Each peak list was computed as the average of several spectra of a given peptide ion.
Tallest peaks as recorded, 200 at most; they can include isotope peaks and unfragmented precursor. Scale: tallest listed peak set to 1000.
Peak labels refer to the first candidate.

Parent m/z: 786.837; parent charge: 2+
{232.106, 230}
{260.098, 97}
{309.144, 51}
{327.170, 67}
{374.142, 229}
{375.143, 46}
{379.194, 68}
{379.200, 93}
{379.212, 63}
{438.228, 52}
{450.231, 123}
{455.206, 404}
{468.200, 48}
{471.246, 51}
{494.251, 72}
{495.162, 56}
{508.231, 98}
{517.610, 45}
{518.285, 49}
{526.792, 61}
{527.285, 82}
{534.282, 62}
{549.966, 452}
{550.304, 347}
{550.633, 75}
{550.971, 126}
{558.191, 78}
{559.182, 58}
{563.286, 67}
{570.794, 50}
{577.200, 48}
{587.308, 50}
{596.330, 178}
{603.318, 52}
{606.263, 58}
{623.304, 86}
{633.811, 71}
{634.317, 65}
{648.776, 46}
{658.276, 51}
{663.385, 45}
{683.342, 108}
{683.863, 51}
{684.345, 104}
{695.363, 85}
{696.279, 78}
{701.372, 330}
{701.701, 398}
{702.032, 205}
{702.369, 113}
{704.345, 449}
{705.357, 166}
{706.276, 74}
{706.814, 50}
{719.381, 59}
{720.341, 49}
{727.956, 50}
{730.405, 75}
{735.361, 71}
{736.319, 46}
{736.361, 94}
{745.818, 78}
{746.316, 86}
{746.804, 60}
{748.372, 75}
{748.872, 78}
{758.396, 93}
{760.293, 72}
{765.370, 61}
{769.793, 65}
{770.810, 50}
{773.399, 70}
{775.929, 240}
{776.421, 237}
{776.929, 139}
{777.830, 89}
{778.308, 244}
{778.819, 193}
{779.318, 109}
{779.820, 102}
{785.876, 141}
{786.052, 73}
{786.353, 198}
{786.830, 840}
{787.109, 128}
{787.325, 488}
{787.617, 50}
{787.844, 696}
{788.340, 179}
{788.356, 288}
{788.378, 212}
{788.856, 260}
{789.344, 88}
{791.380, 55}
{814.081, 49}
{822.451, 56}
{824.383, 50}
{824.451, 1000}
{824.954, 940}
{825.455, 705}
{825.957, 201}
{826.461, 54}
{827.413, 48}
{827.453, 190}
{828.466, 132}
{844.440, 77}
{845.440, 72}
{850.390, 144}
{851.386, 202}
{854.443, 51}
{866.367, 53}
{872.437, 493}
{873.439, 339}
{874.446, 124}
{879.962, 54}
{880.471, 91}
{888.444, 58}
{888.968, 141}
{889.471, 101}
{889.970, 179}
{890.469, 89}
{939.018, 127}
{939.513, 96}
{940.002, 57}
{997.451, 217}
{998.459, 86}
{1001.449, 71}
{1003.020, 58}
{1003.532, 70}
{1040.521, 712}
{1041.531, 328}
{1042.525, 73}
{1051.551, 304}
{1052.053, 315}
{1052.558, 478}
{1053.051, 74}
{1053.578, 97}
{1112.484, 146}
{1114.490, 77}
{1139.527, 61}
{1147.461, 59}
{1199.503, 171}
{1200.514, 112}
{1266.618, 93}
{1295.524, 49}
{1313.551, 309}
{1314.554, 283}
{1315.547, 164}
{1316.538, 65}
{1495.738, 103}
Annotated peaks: 232.106 a(2); 260.098 b(2); 374.142 b(3); 375.143 b(3) isotope; 379.200 y(3); 450.231 y(4); 558.191 b(5)-H2O; 559.182 b(5)-NH3; 603.318 y(6)-NH3; 648.776 y(12)-NH3 2+; 706.814 y(13) 2+; 735.361 y(7); 777.830 precursor-H2O 2+; 778.308 precursor-NH3 2+; 778.819 precursor-NH3 2+ isotope; 779.318 precursor-NH3 2+ 2nd isotope; 779.820 precursor-NH3 2+ 3rd isotope; 786.830 precursor 2+; 787.325 precursor 2+ isotope; 850.390 y(8); 997.451 y(9); 998.459 y(9) isotope; 1112.484 y(10); 1199.503 y(11); 1200.514 y(11) isotope; 1295.524 b(12); 1313.551 y(12); 1314.554 y(12) isotope; 1315.547 y(12) 2nd isotope; 1316.538 y(12) 3rd isotope
Candidate peptides:
* C(cam)VNSDFDDVAATMK (99%)
PTMs: carbamidomethylation on C1
Calculated mass: 1571.6596 Da
Share of listed intensity explained: 21%
Bond coverage: 10 of 13
Residues the ladder does not order: D8-A10, M13-K14

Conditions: The sample was obtained from Zea mays. The fragmentation method was CID.